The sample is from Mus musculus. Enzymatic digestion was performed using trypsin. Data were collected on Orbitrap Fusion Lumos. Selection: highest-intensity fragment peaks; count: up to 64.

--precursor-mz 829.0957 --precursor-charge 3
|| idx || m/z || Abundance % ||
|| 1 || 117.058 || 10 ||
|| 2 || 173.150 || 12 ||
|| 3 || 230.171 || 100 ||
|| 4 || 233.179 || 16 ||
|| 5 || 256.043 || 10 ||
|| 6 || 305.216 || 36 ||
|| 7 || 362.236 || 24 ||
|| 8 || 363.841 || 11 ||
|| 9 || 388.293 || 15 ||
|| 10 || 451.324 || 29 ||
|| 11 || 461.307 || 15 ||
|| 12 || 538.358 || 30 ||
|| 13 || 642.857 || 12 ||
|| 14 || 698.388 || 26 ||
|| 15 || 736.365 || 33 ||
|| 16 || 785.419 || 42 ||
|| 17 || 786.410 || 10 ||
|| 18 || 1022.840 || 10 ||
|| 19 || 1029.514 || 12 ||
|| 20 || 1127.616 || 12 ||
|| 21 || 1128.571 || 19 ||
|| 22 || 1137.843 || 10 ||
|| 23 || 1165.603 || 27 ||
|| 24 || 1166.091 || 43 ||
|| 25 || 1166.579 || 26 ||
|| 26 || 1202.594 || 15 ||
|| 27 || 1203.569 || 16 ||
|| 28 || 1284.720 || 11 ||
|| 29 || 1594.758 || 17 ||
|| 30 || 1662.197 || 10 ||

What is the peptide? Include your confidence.
[TMTpro]-GVC[Carbamidomethyl]DK[TMTpro]DSSGWSC[Carbamidomethyl]SK[TMTpro]
Probability correct: 99%

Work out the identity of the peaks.
- y1, 451.324
- y2, 538.358
- y3, 698.388
- y4, 785.419
- y8, 1202.594
- b1, 362.236
- b2, 461.307
- b4, 736.365
- whole tag, 305.216

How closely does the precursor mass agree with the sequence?
Since the calculated m/z is 829.0926, the error works out to +3.8 ppm.

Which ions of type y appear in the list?
y1, y2, y3, y4 and y8.